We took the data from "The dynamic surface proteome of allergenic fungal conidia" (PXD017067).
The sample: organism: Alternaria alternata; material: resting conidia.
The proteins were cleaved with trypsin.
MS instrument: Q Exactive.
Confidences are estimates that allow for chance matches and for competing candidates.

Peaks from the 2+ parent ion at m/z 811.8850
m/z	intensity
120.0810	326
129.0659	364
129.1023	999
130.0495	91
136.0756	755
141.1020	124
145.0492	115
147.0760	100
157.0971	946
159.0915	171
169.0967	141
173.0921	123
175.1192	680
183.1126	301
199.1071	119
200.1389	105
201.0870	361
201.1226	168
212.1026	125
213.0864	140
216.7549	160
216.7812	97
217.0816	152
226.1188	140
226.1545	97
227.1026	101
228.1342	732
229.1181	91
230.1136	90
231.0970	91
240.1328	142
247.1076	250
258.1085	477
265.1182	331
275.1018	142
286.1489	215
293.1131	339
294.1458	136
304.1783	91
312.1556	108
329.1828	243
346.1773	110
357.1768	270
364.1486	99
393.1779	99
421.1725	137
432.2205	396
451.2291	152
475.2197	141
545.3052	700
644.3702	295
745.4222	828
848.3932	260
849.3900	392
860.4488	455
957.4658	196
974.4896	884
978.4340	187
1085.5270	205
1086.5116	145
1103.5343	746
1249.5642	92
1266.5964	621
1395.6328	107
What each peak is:
| m/z | ion |
|---|---|
| 175.12 | y1 |
| 432.22 | y3 |
| 545.31 | y4 |
| 644.37 | y5 |
| 745.42 | y6 |
| 860.45 | y7 |
| 974.49 | y8 |
| 1103.53 | y9 |
| 1266.60 | y10 |
| 1395.63 | y11 |
| 157.10 | b2 |
| 228.13 | b3 |
| 357.18 | b4 |
| 286.15 | y2-NH3 |
| 957.47 | y8-NH3 |
| 1085.53 | y9-H2O |
| 1086.51 | y9-NH3 |
| 1249.56 | y10-NH3 |
| 129.10 | a2 |
| 200.14 | a3 |
| 329.18 | a4 |
| 129.07 | internal-GA |
| 173.09 | internal-AE-CO |
| 183.11 | internal-TV-H2O |
| 201.09 | internal-AE |
| 201.12 | internal-TV |
| 217.08 | internal-DT |
| 230.11 | internal-EQ-CO |
| 258.11 | internal-EQ |
| 265.12 | internal-EY-CO |
| 275.10 | internal-EY-H2O |
| 293.11 | internal-EY |
| 364.15 | internal-AEY |
| 421.17 | internal-GAEY |
| 136.08 | immonium Y |
Plausible peptides:
1. VGAEYENDTVLEQR - 99%
Modifications: none | Chemical formula: C68H107N19O27 | Error: -1.8 ppm | Intensity explained: 76% | Neutral mass: 1621.755 Da